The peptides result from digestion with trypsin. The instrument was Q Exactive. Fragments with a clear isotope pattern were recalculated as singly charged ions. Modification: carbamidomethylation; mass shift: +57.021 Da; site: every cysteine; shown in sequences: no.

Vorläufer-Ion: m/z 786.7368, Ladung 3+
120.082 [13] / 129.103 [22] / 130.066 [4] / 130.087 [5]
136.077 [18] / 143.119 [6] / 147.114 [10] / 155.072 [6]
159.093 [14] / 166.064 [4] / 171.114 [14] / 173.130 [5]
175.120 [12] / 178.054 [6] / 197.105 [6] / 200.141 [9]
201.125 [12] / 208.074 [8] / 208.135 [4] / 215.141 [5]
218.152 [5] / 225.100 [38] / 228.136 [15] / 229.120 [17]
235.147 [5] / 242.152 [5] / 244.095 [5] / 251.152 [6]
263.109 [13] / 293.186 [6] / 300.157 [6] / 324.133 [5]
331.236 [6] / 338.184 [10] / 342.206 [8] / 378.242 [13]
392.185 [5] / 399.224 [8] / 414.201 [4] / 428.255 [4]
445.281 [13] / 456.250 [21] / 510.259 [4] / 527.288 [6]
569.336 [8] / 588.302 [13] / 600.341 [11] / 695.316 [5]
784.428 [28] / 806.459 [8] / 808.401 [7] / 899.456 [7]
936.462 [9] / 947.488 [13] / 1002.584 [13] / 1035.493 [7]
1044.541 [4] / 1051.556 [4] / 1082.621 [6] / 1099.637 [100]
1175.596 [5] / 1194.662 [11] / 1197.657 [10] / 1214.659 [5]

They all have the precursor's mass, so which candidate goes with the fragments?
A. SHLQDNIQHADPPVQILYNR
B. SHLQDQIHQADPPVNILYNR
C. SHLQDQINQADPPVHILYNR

SHLQDNIQHADPPVQILYNR, option A.

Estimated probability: 0.99
Matched peaks: 175.120: y1 +R; 806.459: y6; 1002.584: y8 +PV; 1099.637: y9 +P; 1214.659: y10 +D; 225.100: b2 +SH; 338.184: b3 +L; 695.316: b6 +QDN; 808.401: b7 +I; 936.462: b8 +Q; 197.105: a2; 324.133: internal HAD; 136.077: Y immonium